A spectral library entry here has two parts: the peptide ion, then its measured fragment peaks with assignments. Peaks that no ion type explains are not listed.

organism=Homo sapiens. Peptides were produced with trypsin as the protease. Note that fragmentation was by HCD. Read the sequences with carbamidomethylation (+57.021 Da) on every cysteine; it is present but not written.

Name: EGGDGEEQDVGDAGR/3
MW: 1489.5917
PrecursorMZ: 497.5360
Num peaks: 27
101.07 5 Q immonium
102.06 12 a1
129.07 7 int. AG
158.09 4 y1-NH3
169.06 5 b2-H2O
175.12 12 y1
187.07 5 b2
230.08 6 int. GGD
232.14 6 y2
244.09 8 b3
302.10 6 int. DGE
303.18 52 y3
341.11 6 b4-H2O
359.12 4 b4
398.13 14 b5-H2O
400.19 9 y4-H2O
416.14 5 b5
418.20 11 y4
475.22 100 y5
527.17 13 b6-H2O
545.18 5 b6
574.29 24 y6
656.21 5 b7-H2O
674.22 6 b7
689.32 26 y7
817.39 4 y8
917.31 7 b9
Reliability: 99%

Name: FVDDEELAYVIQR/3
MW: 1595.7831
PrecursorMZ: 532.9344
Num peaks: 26
102.06 17 E immonium
120.08 64 F immonium
136.08 100 Y immonium
175.12 35 y1
207.11 12 int. AY-CO
219.15 27 a2
231.06 7 int. DD
235.11 10 int. AY
235.14 16 int. YV-CO
247.14 9 b2
259.09 6 int. EE
263.14 10 int. YV
286.15 12 y2-NH3
303.18 20 y2
360.10 6 int. DDE
374.12 7 int. DEE
399.23 8 y3-NH3
416.26 73 y3
477.20 7 b4
489.14 11 int. DDEE
515.33 72 y4
678.39 77 y5
735.28 21 b6
749.43 43 y6
848.36 8 b7
919.39 8 b8
Reliability: 99%